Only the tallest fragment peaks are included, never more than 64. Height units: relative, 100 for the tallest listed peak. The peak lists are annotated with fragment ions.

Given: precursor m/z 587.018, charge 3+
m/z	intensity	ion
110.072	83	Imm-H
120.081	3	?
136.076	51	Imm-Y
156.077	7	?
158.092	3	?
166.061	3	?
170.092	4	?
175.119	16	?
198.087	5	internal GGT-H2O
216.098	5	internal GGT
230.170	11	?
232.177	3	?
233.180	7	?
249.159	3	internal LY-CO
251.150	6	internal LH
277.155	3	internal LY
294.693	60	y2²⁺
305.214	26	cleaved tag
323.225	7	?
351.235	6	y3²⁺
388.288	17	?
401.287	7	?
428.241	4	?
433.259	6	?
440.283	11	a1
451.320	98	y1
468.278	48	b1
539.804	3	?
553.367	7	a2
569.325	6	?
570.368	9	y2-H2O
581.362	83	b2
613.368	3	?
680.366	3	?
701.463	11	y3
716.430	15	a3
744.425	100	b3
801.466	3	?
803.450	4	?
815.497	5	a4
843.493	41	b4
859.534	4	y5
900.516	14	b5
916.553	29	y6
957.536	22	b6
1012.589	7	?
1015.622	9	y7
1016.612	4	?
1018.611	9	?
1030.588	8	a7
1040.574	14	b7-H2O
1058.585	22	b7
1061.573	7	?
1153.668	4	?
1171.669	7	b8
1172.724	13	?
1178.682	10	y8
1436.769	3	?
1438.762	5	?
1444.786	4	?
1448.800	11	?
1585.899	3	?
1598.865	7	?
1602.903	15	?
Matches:
- [TMTpro]-YLYVGGTLHK[TMTpro], probability 0.99
Calculated monoisotopic mass: 1758.0325 Da
Explained intensity: 79%
Bond coverage: 9 of 9
Protein match: Protoporphyrinogen oxidase (PPOX, A0A9F2PMR2)
Residues: 98-107
Precursor neutral mass: 1758.032 Da
Stretches of unproven order: none

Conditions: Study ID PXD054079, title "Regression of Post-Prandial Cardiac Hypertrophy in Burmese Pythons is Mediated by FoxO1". Species sampled: Python bivittatus. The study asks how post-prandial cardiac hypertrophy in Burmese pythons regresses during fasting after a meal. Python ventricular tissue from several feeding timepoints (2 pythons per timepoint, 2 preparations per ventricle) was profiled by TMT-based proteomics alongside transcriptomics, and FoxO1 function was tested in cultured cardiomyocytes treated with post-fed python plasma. Experimental condition: material: heart ventricle tissue; mixed: pooled feeding timepoints (TMT multiplex). Enzymatic digestion was performed using trypsin. The spectra were recorded on Q Exactive HF-X. Multiply charged fragments may be listed at their singly charged m/z, since the data were charge-deconvoluted.